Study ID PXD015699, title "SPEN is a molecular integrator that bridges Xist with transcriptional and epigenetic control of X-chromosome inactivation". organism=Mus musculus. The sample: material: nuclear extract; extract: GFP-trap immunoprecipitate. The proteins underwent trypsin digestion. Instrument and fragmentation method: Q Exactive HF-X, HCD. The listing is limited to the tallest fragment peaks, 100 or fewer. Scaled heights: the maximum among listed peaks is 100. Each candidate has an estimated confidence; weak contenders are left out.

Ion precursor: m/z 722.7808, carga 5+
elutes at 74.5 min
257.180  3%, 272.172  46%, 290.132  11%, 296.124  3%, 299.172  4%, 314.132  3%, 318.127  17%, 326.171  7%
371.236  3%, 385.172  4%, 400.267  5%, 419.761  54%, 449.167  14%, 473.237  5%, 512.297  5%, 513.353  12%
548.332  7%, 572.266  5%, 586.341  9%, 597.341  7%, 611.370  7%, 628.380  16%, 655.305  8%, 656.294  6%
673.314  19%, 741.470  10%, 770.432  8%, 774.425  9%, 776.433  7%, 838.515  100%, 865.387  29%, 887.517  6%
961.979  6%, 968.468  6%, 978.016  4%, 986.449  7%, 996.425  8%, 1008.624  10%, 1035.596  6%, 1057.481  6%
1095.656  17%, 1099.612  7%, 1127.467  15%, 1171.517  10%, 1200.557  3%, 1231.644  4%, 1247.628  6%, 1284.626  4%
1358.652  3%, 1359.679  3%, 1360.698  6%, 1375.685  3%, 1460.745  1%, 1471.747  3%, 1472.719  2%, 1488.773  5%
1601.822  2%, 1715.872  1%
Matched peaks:
838.515 y_7
419.761 y_7^2
272.172 y_2
673.314 b_6
1095.656 y_10
628.380 y_5
513.353 y_4
1171.517 b_11
1008.624 y_9
741.470 y_6
655.305 b_6-18
1099.612 y_19^2
986.449 b_9
326.171 int PLD
548.332 y_10^2
1057.481 b_10
656.294 b_6-17
400.267 y_3
572.266 b_5
473.237 int KENT
299.172 int ANL
385.172 int PSEA
1284.626 b_12
371.236 y_6^2
257.180 y_4^2
Match: AEKENTPSEANLQEEEVRTLFVSGLPLDIKPR 0.90
Molecular formula: C157H257N43O54 | Intensity explained: 63% | Bonds covered: 15 of 31 | From protein: RNA-binding protein with multiple splicing (Rbpms, Q9WVB0) | Residues: 7-38 | Species: Mus musculus | Observed mass: 3608.868 Da | Order not shown by the fragments: A1-N5, P7-E9, E14-V22, G24-L25, P31-R32